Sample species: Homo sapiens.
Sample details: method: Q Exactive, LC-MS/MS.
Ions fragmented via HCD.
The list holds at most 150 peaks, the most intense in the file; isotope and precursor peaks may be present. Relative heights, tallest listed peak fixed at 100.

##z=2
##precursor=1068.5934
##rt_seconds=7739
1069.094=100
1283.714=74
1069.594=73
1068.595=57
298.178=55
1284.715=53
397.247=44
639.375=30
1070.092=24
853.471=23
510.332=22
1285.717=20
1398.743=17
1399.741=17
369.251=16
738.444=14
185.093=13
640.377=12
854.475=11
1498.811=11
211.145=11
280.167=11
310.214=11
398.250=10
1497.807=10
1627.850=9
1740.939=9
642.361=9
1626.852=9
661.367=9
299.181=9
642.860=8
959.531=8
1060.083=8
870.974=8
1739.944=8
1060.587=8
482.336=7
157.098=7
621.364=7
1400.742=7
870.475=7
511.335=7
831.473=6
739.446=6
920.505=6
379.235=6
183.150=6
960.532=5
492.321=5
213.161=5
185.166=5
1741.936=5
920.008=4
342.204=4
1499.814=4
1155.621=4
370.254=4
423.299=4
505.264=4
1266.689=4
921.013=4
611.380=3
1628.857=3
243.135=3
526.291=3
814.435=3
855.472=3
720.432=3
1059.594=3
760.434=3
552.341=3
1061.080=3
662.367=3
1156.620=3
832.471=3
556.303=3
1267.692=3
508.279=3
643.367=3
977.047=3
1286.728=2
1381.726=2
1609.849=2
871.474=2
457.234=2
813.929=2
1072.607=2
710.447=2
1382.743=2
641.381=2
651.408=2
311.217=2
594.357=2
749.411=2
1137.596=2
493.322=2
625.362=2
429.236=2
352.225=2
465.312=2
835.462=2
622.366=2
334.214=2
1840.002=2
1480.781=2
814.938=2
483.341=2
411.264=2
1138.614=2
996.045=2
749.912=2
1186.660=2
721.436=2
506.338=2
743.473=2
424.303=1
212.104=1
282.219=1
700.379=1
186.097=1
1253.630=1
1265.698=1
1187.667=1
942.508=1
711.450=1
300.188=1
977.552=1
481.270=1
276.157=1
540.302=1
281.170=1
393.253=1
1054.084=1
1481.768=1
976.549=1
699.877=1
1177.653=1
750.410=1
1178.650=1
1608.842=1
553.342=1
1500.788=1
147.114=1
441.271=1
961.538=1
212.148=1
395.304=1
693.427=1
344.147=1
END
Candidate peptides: {"SPLVLEVDPNIQAVRTQEK": "99%"}
Calculated monoisotopic mass: 2135.1586 Da; Backbone bonds with an ion: 15 of 18; Taxon: Homo sapiens
Assigned peaks: precursor(2+)+i 1069.09 | y11 1283.71 | precursor(2+)+2i 1069.59 | precursor(2+) 1068.60 | b3 298.18 | y11+i 1284.72 | b4 397.25 | b6 639.38 | precursor(2+)+3i 1070.09 | b8 853.47 | b5 510.33 | y11+2i 1285.72 | y12 1398.74 | y12+i 1399.74 | a4 369.25 | b7 738.44 | b2 185.09 | b6+i 640.38 | b8+i 854.48 | y13+i 1498.81 | int(PL) 211.15 | b3-H2O 280.17 | int(PLV) 310.21 | b4+i 398.25 | y13 1497.81 | y14+i 1627.85 | y15+i 1740.94 | y11(2+) 642.36 | y14 1626.85 | y5 661.37 | b3+i 299.18 | y11(2+)+i 642.86 | y8 959.53 | precursor-NH3(2+) 1060.08 | y15(2+)+i 870.97 | y15 1739.94 | precursor-NH3(2+)+i 1060.59 | a5 482.34 | a2 157.10 | b6-H2O 621.36 | y12+2i 1400.74 | y15(2+) 870.48 | b5+i 511.34 | y7 831.47 | b7+i 739.45 | y16(2+)+i 920.51 | b4-H2O 379.24 | int(PL-CO) 183.15 | y8+i 960.53 | b5-H2O 492.32 | int(LV) 213.16 | int(LV-CO) 185.17 | y15+2i 1741.94 | y16(2+) 920.01 | int(VLE) 342.20 | y13+2i 1499.81 | a4+i 370.25 | int(PLVL) 423.30 | y4 505.26 | y11-NH3 1266.69 | y16(2+)+2i 921.01 | a6 611.38 | y14+2i 1628.86 | int(LE) 243.14 | y14(2+)+i 814.44 | b8+2i 855.47 | b7-H2O 720.43 | precursor-H2O(2+) 1059.59 | y6 760.43 | int(PLVLE) 552.34 | precursor-NH3(2+)+2i 1061.08 | y5+i 662.37 | y7+i 832.47 | y11-NH3+i 1267.69 | y11(2+)+2i 643.37 | y17(2+)+i 977.05 | y11+3i 1286.73 | y12-NH3 1381.73 | y15(2+)+2i 871.47 | int(LEVD) 457.23 | y14(2+) 813.93 | a7 710.45 | b6+2i 641.38 | int(PLVLEV) 651.41 | int(PLV)+i 311.22 | y13(2+) 749.41 | b5-H2O+i 493.32 | b8-H2O 835.46 | b6-H2O+i 622.37 | y13-NH3 1480.78 | y14(2+)+2i 814.94 | a5+i 483.34 | y13(2+)+i 749.91 | y10 1186.66 | b7-H2O+i 721.44 | int(PLVL)+i 424.30 | int(PN) 212.10 | y12(2+)+i 700.38 | b2+i 186.10 | y11-H2O 1265.70 | y10+i 1187.67 | y8-NH3 942.51 | a7+i 711.45 | y17(2+)+2i 977.55 | y2 276.16 | b3-H2O+i 281.17 | y17(2+) 976.55 | y12(2+) 699.88 | b11 1177.65 | y13(2+)+2i 750.41 | b11+i 1178.65 | y14-H2O 1608.84 | int(PLVLE)+i 553.34 | y1 147.11 | int(VLEV) 441.27 | y8+2i 961.54 | int(PL)+i 212.15 | int(EVD) 344.15